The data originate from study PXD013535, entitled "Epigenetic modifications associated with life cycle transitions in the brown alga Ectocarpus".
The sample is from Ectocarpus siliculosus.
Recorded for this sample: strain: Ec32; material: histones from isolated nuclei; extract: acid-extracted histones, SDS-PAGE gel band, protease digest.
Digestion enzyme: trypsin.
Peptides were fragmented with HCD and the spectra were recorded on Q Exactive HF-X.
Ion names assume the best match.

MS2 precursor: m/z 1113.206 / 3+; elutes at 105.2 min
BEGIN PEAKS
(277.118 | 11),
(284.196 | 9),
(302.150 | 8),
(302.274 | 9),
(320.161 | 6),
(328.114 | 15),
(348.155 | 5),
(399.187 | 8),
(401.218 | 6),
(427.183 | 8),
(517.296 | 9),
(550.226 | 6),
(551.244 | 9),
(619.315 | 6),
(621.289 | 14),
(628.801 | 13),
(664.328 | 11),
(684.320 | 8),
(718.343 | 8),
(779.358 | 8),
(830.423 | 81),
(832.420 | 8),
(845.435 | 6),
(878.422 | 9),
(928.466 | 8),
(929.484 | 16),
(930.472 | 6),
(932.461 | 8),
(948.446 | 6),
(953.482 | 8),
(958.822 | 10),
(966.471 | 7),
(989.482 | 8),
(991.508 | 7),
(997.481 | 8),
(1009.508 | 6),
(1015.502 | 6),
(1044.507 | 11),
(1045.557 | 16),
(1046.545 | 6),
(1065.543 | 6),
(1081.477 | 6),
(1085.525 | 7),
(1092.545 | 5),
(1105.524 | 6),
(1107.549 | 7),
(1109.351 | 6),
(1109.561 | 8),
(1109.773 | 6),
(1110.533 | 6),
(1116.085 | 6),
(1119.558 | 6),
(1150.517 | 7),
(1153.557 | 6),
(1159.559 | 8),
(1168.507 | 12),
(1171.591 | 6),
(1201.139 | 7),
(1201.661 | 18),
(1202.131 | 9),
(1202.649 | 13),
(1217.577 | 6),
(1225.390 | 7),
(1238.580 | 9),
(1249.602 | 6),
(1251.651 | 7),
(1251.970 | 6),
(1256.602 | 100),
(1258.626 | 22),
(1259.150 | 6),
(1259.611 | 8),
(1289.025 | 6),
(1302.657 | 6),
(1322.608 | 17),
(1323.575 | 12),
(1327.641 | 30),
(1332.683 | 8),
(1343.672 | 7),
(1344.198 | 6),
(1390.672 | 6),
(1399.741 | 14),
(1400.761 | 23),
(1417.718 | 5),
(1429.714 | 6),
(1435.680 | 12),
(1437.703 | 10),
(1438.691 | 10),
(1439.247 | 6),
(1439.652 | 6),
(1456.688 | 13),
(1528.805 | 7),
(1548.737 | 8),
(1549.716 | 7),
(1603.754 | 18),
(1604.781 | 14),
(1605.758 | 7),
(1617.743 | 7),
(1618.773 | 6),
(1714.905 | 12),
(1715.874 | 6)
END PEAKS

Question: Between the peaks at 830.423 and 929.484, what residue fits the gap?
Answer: Peak-to-peak difference 99.061; matches valine (V), residue mass 99.068.

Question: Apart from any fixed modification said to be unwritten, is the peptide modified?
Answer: No, none.

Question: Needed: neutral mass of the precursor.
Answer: Applying (m/z − 1.00728) × 3 yields 3336.596 Da.

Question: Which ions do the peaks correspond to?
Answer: 1256.602 y(11), 830.423 y(7), 1327.641 y(12), 1603.754 y(14), 1322.608 b(13), 929.484 y(8), 328.114 int(PDD), 621.289 b(6), 1456.688 y(13), 628.801 y(11)++, 1168.507 b(11), 1435.680 b(14), 277.118 int(FE), 664.328 y(12)++, 1044.507 y(9), 1438.691 y(13)-H2O, 1238.580 y(11)-H2O, 284.196 int(GLI), 517.296 y(4), 399.187 int(VSDP), 718.343 b(7), 684.320 int(PTDQLE), 427.183 int(PDDV), 302.150 b(3)-H2O, 1548.737 b(15), 1159.559 y(10), 1107.549 p-NH3+++, 966.471 b(9), 1150.517 b(11)-H2O, 320.161 b(3), 1081.477 b(10), 401.218 b(4)-H2O, 948.446 b(9)-H2O, 1439.652 y(13)-NH3, 348.155 int(FEA)

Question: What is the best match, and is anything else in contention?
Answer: FATVSDPFTDSPGLISVFEAPDDVPTDQLEK
Posterior probability: 0.99

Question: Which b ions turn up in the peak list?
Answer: b3, b6, b7, b9, b10, b11, b13, b14 and b15.

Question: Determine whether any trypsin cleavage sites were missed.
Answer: No, none.

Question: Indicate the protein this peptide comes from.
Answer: Serine-threonine kinase receptor-associated protein (EIF3i, D8LIC2), residues 108 to 138.